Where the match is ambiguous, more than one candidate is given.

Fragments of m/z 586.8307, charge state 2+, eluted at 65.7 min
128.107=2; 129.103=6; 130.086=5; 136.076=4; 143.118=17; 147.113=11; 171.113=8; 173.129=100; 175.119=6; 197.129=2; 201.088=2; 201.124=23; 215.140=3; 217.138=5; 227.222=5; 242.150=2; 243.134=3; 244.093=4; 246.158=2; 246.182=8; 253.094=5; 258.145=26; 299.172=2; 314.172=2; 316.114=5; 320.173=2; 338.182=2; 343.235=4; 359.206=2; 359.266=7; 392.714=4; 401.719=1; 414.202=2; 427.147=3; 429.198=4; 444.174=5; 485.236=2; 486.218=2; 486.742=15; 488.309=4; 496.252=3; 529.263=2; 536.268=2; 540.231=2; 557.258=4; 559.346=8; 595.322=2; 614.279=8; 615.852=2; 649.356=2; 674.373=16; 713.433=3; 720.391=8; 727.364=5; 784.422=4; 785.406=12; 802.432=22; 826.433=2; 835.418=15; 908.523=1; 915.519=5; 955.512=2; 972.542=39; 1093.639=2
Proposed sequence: SLGLQDAEIVK
How sure: almost certain
Molecular formula: C51H89N13O18; Matched intensity: 75%; Bond coverage: 9 of 10; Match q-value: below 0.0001
Annotated peaks: 129.103 (y1-H2O) | 130.086 (y1-NH3) | 143.118 (internal-LG-CO) | 147.113 (y1) | 171.113 (internal-LG) | 173.129 (a2) | 201.088 (internal-AE) | 201.124 (b2) | 215.140 (internal-EI-CO) | 242.150 (internal-LQ) | 243.134 (internal-EI) | 244.093 (internal-QD) | 246.182 (y2) | 258.145 (b3) | 299.172 (internal-GLQ) | 314.172 (internal-AEI) | 316.114 (internal-DAE) | 359.266 (y3) | 392.714 (y7-H2O^2) | 401.719 (y7^2) | 414.202 (internal-GLQD) | 429.198 (internal-DAEI) | 444.174 (internal-QDAE) | 488.309 (y4) | 559.346 (y5) | 674.373 (y6) | 784.422 (y7-H2O) | 785.406 (y7-NH3) | 802.432 (y7) | 915.519 (y8) | 955.512 (y9-NH3) | 972.542 (y9)

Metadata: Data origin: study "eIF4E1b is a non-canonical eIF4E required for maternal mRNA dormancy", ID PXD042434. Sample: Danio rerio. Proteins were cut into peptides with trypsin. Frag. method: HCD.